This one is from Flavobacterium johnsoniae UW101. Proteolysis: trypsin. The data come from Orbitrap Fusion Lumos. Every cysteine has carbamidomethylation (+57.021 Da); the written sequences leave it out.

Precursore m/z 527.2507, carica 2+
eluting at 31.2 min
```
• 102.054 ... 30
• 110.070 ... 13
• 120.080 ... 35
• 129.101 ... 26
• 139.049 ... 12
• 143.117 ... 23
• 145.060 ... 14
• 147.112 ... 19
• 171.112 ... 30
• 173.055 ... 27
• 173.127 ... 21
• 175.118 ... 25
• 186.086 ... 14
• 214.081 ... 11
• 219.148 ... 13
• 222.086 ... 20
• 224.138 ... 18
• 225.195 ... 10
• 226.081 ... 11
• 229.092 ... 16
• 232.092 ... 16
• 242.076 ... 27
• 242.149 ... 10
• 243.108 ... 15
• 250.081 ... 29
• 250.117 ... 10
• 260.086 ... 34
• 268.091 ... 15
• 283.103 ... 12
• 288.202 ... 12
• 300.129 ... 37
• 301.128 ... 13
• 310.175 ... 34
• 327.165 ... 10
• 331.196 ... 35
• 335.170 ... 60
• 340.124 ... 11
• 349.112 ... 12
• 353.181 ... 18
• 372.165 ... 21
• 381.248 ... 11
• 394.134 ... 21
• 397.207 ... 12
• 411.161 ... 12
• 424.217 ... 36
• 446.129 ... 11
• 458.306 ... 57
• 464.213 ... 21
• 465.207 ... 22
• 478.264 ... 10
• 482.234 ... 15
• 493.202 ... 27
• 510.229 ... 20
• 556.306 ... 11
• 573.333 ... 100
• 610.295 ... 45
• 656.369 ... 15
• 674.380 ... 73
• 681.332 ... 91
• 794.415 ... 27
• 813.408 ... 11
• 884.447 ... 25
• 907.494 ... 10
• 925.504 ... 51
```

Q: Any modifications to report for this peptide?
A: Nope.

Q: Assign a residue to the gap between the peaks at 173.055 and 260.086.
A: Observed 87.031, residue mass 87.032, matched to serine (S).

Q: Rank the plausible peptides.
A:
1. DGSLAWNYK: firm, 99%

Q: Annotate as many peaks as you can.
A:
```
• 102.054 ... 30 unknown
• 110.070 ... 13 unknown
• 120.080 ... 35 unknown
• 129.101 ... 26 y1-H2O
• 139.049 ... 12 unknown
• 143.117 ... 23 unknown
• 145.060 ... 14 a2
• 147.112 ... 19 y1
• 171.112 ... 30 unknown
• 173.055 ... 27 b2
• 173.127 ... 21 unknown
• 175.118 ... 25 unknown
• 186.086 ... 14 unknown
• 214.081 ... 11 unknown
• 219.148 ... 13 unknown
• 222.086 ... 20 unknown
• 224.138 ... 18 unknown
• 225.195 ... 10 unknown
• 226.081 ... 11 unknown
• 229.092 ... 16 unknown
• 232.092 ... 16 a3
• 242.076 ... 27 b3-H2O
• 242.149 ... 10 unknown
• 243.108 ... 15 unknown
• 250.081 ... 29 unknown
• 250.117 ... 10 unknown
• 260.086 ... 34 b3
• 268.091 ... 15 unknown
• 283.103 ... 12 unknown
• 288.202 ... 12 unknown
• 300.129 ... 37 unknown
• 301.128 ... 13 unknown
• 310.175 ... 34 y2
• 327.165 ... 10 unknown
• 331.196 ... 35 unknown
• 335.170 ... 60 unknown
• 340.124 ... 11 unknown
• 349.112 ... 12 unknown
• 353.181 ... 18 unknown
• 372.165 ... 21 int(AWN)
• 381.248 ... 11 unknown
• 394.134 ... 21 unknown
• 397.207 ... 12 unknown
• 411.161 ... 12 unknown
• 424.217 ... 36 y3
• 446.129 ... 11 unknown
• 458.306 ... 57 unknown
• 464.213 ... 21 unknown
• 465.207 ... 22 unknown
• 478.264 ... 10 unknown
• 482.234 ... 15 unknown
• 493.202 ... 27 unknown
• 510.229 ... 20 unknown
• 556.306 ... 11 unknown
• 573.333 ... 100 unknown
• 610.295 ... 45 y4
• 656.369 ... 15 unknown
• 674.380 ... 73 unknown
• 681.332 ... 91 y5
• 794.415 ... 27 y6
• 813.408 ... 11 unknown
• 884.447 ... 25 unknown
• 907.494 ... 10 unknown
• 925.504 ... 51 unknown
```

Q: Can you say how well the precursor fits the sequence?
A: Computed m/z 527.2536, giving -5.6 ppm error.